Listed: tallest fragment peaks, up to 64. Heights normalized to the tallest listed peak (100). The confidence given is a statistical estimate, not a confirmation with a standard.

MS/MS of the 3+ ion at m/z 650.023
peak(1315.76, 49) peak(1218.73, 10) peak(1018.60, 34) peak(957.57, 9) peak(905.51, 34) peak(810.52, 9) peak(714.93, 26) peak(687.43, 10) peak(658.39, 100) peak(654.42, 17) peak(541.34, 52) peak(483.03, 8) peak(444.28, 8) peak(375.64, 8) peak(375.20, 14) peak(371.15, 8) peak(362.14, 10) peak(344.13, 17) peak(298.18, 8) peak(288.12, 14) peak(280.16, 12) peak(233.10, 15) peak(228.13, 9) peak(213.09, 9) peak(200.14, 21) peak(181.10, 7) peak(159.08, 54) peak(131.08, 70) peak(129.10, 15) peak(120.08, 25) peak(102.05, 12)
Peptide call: SAETMLPTVISMLDKLAK - strong
Elemental formula: C85H150N20O27S2; Calculated mass: 1947.0421 Da; Matched intensity: 74%; Bonds covered: 7 of 17; From protein: Small ribosomal subunit protein bS20 (rpsT, F0RGD7); Order taken from the database: S1-A2, T4-M5, P7-V9, S11-M12, L13-K18
Identified fragments:
y6 687.43
y8 905.51
y9 1018.60
y12 1315.76
y12^2 658.39
y13^2 714.93
b2 159.08
b3 288.12
y1-H2O 129.10
y2-H2O 200.14
b4-H2O 371.15
a2 131.08
int. TM 233.10
int. PTV-H2O 280.16
int. PTV 298.18
int. ETM-H2O 344.13
int. ETM 362.14
imm(E) 102.05

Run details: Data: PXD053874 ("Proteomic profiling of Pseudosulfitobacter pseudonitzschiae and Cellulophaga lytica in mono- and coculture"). Species listed for the study: Cellulophaga lytica and Pseudosulfitobacter pseudonitzschiae. The sample: material: cells from agar colonies; medium: RMAR agar (1.2% agar). For digestion, trypsin was used. Recorded with HCD fragmentation (instrument: Orbitrap Exploris 480).